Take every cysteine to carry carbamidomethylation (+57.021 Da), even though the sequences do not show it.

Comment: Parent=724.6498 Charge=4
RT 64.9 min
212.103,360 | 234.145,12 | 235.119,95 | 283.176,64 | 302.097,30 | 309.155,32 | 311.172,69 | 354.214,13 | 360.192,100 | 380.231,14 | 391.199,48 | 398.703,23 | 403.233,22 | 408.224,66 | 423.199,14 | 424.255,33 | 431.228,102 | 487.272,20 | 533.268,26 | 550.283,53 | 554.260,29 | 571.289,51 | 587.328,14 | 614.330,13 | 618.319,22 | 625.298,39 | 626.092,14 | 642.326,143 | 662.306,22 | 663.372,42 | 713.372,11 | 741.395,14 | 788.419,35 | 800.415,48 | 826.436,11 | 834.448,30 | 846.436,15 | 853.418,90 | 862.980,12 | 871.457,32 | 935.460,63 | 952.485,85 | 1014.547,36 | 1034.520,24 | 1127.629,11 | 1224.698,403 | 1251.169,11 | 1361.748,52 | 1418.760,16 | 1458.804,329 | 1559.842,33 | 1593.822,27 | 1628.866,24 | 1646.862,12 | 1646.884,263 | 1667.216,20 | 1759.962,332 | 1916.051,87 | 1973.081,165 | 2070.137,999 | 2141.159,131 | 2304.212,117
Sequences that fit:
  AIPNPVYAPGGVLSTPHPLTLHLSQTSK, probability 99%
PTMs: none
Calculated mass: 2894.5654 Da
Bond coverage: 17 of 27
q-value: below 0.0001
Organism: Sordaria macrospora
Precursor neutral mass: 2894.570 Da
Residues whose order the peaks leave open: A1-V6, G11-V12, T20-L21, S24-T26, S27-K28
Marked peaks:
ion	m/z
int(PN)	212.103
y2	234.145
int(PH)	235.119
int(PNP)	309.155
int(NPV)	311.172
int(PVY)	360.192
int(PNPV)	408.224
int(STPH)	423.199
int(PGGVL)	424.255
int(PVYA)	431.228
y5	550.283
int(PNPVY)	571.289
y16^3	587.328
int(PNPVYA)	642.326
y6	663.372
y7	800.415
b8	826.436
y9	1014.547
y10	1127.629
y11	1224.698
y12	1361.748
y13	1458.804
y14	1559.842
y15-H2O	1628.866
y15	1646.884
y16	1759.962
y18	1916.051
y19	1973.081
y20	2070.137
y21	2141.159
y22	2304.212

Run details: The sample was sourced from Sordaria macrospora. Recorded for this sample: strain: R19027 (wild type); genotype: wild type; genome: PRJNA391581; material: mycelium; time: 7 days; medium: BMM liquid medium; method: trypsin digestion, pH 8. Proteins were digested with trypsin.